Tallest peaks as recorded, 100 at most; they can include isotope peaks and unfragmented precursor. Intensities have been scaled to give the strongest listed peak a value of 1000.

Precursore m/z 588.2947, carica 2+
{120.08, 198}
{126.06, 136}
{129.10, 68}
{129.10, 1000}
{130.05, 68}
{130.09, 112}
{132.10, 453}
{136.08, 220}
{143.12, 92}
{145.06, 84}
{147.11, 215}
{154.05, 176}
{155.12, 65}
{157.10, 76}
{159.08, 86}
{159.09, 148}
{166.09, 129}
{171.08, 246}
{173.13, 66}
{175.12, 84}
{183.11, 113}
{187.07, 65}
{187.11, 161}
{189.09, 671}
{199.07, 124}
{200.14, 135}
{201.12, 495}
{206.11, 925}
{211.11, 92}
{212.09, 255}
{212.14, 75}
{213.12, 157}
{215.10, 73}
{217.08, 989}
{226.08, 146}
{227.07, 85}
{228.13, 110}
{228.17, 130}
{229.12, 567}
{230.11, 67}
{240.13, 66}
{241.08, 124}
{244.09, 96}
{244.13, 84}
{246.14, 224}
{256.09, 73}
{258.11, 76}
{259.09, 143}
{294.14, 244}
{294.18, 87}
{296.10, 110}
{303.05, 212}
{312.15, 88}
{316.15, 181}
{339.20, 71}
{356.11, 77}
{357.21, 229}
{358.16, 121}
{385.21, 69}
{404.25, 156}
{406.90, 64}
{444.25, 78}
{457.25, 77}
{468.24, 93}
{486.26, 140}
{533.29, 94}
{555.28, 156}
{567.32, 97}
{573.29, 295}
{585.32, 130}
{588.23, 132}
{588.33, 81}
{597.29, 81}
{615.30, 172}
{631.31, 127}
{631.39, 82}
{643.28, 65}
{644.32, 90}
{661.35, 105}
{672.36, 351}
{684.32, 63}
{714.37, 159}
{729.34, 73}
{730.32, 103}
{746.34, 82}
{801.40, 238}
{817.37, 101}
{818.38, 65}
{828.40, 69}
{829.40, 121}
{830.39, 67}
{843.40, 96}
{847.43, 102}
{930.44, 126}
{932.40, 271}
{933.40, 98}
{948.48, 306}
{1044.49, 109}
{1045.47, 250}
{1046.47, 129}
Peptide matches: {"SEVKEVEENI": "99%"}
Molecular formula: C49H82N12O21; Calculated monoisotopic mass: 1174.5717 Da; Precursor mass error: +2.6 ppm; Share of listed intensity explained: 31%; Cleavages seen: 8 of 9; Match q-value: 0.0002; Protein match: Keratin, type I cytoskeletal 20 (KRT20, P35900); Species: Homo sapiens; Peptide ends: one end was not made by the enzyme; Order not fixed by the main ion series: S1-E2
Annotated peaks:
* 132.10 = y1
* 189.09 = a2
* 199.07 = b2-18
* 217.08 = b2
* 228.13 = y2-18
* 229.12 = y2-17
* 246.14 = y2
* 316.15 = b3
* 339.20 = int EVK-18
* 357.21 = int EVK
* 358.16 = y3-17
* 444.25 = b4
* 486.26 = int EVKE
* 555.28 = b5-18
* 573.29 = b5
* 672.36 = b6
* 801.40 = b7
* 930.44 = b8
* 1044.49 = b9

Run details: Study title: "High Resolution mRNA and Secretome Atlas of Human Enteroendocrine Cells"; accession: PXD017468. The sample is from Homo sapiens. Recorded for this sample: material: organoid conditioned medium; treatment: forskolin; dose: 10 µM; time: 24 h secretion after 5 days differentiation; extract: 10 kDa filtrate, endogenous peptides. Enzyme: trypsin. MS/MS on Q Exactive HF, fragmentation by HCD.